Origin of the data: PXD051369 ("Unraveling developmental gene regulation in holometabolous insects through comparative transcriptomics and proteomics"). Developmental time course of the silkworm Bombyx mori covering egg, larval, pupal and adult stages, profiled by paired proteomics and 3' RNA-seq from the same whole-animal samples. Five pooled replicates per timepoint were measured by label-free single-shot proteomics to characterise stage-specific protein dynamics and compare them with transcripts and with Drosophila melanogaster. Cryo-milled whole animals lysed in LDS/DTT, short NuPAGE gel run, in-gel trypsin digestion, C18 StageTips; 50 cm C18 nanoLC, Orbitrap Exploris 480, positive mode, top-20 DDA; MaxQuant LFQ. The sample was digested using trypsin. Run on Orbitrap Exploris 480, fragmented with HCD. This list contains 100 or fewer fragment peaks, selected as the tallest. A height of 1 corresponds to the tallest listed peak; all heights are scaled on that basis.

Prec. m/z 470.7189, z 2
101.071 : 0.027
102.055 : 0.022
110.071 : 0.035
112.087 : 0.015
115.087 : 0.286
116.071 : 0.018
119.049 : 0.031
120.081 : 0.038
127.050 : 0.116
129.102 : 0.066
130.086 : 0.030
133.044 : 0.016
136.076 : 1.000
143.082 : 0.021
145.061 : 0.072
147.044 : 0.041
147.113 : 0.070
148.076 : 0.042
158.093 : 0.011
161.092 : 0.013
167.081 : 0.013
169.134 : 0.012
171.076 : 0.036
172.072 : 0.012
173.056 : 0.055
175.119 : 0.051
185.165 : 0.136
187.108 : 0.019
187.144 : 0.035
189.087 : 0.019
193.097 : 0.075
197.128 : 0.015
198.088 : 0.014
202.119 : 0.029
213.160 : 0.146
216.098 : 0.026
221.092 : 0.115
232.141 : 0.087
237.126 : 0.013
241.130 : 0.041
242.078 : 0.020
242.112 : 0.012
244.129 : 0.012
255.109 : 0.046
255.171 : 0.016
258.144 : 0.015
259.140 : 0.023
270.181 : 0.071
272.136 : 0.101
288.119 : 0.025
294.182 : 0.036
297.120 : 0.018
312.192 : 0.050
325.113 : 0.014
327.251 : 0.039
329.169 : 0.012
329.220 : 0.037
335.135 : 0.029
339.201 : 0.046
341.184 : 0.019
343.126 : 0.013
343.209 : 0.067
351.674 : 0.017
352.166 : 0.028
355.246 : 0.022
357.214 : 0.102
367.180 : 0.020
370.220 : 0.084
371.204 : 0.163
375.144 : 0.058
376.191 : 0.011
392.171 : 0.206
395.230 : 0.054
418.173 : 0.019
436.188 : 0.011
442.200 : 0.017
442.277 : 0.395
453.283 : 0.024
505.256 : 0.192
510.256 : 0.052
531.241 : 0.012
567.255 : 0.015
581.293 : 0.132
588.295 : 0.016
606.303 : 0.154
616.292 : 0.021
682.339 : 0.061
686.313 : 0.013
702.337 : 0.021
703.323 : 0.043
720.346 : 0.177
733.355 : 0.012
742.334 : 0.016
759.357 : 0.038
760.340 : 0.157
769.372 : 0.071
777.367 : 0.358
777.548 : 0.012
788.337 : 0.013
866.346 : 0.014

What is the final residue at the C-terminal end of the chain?
Arginine, symbol R.

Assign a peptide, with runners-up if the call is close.
- YGNTIC[Carbamidomethyl]GR	almost certain, 99%

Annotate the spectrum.
imm(R-NH3) 112.087
imm(C(cam)) 133.044
imm(Y) 136.076
y1-NH3 158.093
internal GN 172.072
y1 175.119
a2 193.097
internal NT-H2O 198.088
internal NT 216.098
b2 221.092
y2 232.141
b3 335.135
y6-H2O++ 351.674
y6-NH3++ 352.166
y3-NH3 375.144
y3 392.171
b4-H2O 418.173
b4 436.188
y4 505.256
y5-H2O 588.295
y5 606.303
y6-H2O 702.337
y6-NH3 703.323
y6 720.346
y7-H2O 759.357
y7-NH3 760.340
y7 777.367

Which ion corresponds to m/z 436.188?
m/z 436.188 is due to b4, that is, the first 4 residues (YGNT), charge 1+.

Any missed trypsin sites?
Missed sites: 0.